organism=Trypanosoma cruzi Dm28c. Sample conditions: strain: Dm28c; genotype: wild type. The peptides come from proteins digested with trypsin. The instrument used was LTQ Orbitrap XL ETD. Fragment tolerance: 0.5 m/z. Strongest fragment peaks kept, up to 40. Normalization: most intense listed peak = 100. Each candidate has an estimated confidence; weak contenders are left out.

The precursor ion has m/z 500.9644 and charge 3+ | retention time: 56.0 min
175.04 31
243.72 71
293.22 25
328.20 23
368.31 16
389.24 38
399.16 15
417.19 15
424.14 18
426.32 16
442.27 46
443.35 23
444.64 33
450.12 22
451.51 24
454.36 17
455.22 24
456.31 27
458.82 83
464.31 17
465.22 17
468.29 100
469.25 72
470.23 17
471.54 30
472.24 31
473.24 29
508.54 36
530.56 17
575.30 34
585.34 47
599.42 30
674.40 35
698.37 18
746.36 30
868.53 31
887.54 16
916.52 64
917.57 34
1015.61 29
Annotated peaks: y1 175.04; y3 389.24; y4²⁺ 243.72; y5 585.34; y5²⁺ 293.22; y6 698.37; b5 599.42; b6 746.36; b8 916.52; b8²⁺ 458.82; b9 1015.61; b9²⁺ 508.54; b8+i 917.57
Top hit: LKEEVFGLVPTLR (99%)
Elemental formula: C70H117N17O19